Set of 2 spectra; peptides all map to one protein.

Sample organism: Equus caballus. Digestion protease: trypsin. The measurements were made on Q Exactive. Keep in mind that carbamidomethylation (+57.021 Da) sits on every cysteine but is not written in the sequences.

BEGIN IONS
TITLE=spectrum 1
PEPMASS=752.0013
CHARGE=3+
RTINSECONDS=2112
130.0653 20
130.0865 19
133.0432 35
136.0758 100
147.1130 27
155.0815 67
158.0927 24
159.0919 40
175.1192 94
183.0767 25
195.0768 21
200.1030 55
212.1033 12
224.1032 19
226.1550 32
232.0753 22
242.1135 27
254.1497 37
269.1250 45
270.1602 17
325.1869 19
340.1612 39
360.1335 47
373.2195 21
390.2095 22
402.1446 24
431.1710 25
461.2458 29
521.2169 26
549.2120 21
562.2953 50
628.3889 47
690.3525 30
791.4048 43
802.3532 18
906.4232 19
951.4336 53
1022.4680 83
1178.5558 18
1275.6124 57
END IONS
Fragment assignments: 175.1192: y1 +R, 390.2095: y4 +SGA, 461.2458: y5 +A, 562.2953: y6 +T, 690.3525: y7 +Q, 791.4048: y8 +T, 951.4336: y9 +C, 1022.4680: y10 +A, 1178.5558: y12 +GV, 1275.6124: y13 +P, 200.1030: b2 +AQ, 360.1335: b3 +C, 431.1710: b4 +A, 158.0927: y1-17, 183.0767: b2-17, 155.0815: internal-PG, 224.1032: internal-PGS-18, 232.0753: internal-CA, 242.1135: internal-PGS, 254.1497: internal-PGV, 325.1869: internal-PGVA, 402.1446: internal-PGSC, 549.2120: internal-PGSCF, 133.0432: imm. C(cam)
First choice: AQCAPGSCFPGVACTQTASGAR
Confidence in the match: near certain, 99%
Other contenders: none in contention

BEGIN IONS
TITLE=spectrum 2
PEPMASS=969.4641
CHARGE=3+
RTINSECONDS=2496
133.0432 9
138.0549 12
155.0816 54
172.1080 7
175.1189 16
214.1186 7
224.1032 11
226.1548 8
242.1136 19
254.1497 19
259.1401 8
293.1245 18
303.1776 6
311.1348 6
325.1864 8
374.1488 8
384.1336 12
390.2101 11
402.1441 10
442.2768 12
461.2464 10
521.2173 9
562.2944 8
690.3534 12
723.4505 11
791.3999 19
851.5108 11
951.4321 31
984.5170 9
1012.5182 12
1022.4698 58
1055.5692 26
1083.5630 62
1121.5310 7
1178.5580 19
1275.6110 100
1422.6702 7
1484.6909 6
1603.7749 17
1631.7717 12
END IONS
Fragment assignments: 175.1189: y1 +R, 303.1776: y3 +GA, 390.2101: y4 +S, 461.2464: y5 +A, 562.2944: y6 +T, 690.3534: y7 +Q, 791.3999: y8 +T, 951.4321: y9 +C, 1022.4698: y10 +A, 1121.5310: y11 +V, 1178.5580: y12 +G, 1275.6110: y13 +P, 1422.6702: y14 +F, 442.2768: b4, 723.4505: b7 +PLA, 1012.5182: b9 +Q[Deamidated]C, 1083.5630: b10 +A, 1484.6909: b14, 1631.7717: b15 +F, 1055.5692: a10, 1603.7749: a15, 155.0816: internal-PG, 224.1032: internal-PGS-18, 242.1136: internal-PGS, 254.1497: internal-PGV, 325.1864: internal-PGVA, 402.1441: internal-PGSC, 133.0432: imm. C(cam)
First choice: VSVRPLAQ[Deamidated]CAPGSCFPGVACTQTASGAR
Confidence in the match: very likely, 95%
Other contenders: none in contention

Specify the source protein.
Cartilage oligomeric matrix protein (COMP, F6U3D3).

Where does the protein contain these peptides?
VSVRPLAQCAPGSCFPGVACTQTASGAR (87-114), AQCAPGSCFPGVACTQTASGAR (93-114).

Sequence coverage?
Of 761 residues, they cover 28 (4%).